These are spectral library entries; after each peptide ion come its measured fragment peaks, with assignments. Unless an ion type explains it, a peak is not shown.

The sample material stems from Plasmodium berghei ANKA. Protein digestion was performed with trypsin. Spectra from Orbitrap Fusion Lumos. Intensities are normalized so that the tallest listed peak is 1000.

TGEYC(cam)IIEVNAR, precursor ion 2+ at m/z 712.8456
131.082 ... 61 (a_2+)
136.076 ... 192 (imm Y)
159.077 ... 224 (b_2+)
175.119 ... 97 (y_1+)
199.181 ... 226 (int II-CO)
227.176 ... 78 (int II)
260.125 ... 82 (a_3+)
288.119 ... 505 (b_3+)
324.102 ... 105 (int YC(cam))
360.200 ... 152 (y_3+)
459.270 ... 195 (y_4+)
588.312 ... 468 (y_5+)
701.396 ... 1000 (y_6+)
814.481 ... 717 (y_7+)
974.512 ... 664 (y_8+)
1137.574 ... 403 (y_9+)
Confidence: 99%

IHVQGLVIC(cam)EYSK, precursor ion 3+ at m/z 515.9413
136.076 ... 174 (imm Y)
147.113 ... 267 (y_1+)
234.146 ... 201 (y_2+)
251.151 ... 239 (b_2+)
535.300 ... 467 (b_5+)
648.385 ... 657 (b_6+)
686.284 ... 1000 (y_5+)
747.451 ... 291 (b_7+)
799.369 ... 748 (y_6+)
898.440 ... 296 (y_7+)
Confidence: 99%

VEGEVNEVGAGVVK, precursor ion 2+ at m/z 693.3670
129.102 ... 191 (y_1-H2O+)
201.124 ... 898 (a_2+)
229.119 ... 463 (b_2+)
286.141 ... 348 (b_3+)
530.333 ... 597 (y_6+)
629.401 ... 318 (y_7+)
758.442 ... 443 (y_8+)
872.486 ... 1000 (y_9+)
971.564 ... 581 (y_10+)
1157.620 ... 755 (y_12+)
Confidence: 99%

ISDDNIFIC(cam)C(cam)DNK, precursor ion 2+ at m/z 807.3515
183.113 ... 96 (b_2-H2O+)
201.124 ... 249 (b_2+)
261.158 ... 112 (y_2+)
298.141 ... 99 (b_3-H2O+)
376.184 ... 146 (y_3+)
432.137 ... 184 (int SDDN)
436.095 ... 152 (int C(cam)C(cam)D)
517.229 ... 130 (a_5+)
528.196 ... 355 (b_5-NH3+)
536.216 ... 206 (y_4+)
545.223 ... 312 (b_5+)
641.278 ... 158 (b_6-NH3+)
679.218 ... 136 (y_5-NH3+)
696.248 ... 833 (y_5+)
809.331 ... 488 (y_6+)
956.400 ... 1000 (y_7+)
1069.477 ... 153 (y_8+)
1298.552 ... 129 (y_10+)
Confidence: 99%